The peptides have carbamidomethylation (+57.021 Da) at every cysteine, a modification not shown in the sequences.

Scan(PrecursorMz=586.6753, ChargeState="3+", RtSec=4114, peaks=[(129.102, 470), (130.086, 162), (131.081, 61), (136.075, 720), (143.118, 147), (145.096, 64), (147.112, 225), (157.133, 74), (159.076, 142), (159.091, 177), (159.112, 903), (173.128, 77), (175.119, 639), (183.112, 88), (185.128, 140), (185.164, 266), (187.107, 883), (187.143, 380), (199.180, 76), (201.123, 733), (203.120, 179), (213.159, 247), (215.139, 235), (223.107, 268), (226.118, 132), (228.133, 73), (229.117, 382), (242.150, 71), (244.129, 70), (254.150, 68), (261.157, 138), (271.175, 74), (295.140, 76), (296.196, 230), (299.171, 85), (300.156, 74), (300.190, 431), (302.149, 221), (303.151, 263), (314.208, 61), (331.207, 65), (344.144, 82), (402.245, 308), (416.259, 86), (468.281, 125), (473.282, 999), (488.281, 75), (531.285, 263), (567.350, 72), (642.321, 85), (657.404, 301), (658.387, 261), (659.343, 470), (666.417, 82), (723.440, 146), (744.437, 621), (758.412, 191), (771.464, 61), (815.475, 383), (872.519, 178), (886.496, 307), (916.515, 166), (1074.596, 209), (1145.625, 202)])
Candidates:
  SVLVTIAGTTASALGQIR [very high]
PTMs: none
Elemental formula: C76H136N22O25
Theoretical neutral mass: 1757.0047 Da
Precursor mass error: -0.4 ppm
Intensity explained: 42%
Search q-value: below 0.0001
Protein's organism: Phaeodactylum tricornutum
Measured neutral mass: 1757.004 Da
Stretches of unproven order: S1-V2, V4-I6, G8-T9, A13-L14, Q16-I17
What each peak is:
- a2, 159.11
- y1, 175.12
- b2, 187.11
- internal IAG, 242.15
- y2-NH3, 271.18
- internal LVT-H2O, 296.20
- internal LGQ, 299.17
- b3, 300.19
- internal LVT, 314.21
- y3, 416.26
- y4, 473.28
- y6, 657.40
- b7-H2O, 666.42
- b8-H2O, 723.44
- y7, 744.44
- y8, 815.48
- y9, 916.52
- y11, 1074.60
- y12, 1145.63

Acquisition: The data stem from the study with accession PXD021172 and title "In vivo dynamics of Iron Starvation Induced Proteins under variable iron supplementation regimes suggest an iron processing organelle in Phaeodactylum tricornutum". Organism: Phaeodactylum tricornutum. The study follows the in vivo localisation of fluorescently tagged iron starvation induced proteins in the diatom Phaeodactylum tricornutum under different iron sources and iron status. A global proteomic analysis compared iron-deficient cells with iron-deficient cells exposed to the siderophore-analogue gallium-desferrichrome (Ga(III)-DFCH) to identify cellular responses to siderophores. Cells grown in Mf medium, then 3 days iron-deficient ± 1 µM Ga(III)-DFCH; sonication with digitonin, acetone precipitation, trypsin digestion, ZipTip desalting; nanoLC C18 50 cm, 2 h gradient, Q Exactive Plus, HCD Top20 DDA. Conditions of this sample: material: cells. Digestion was done with trypsin. The measurements were made on Q Exactive Plus.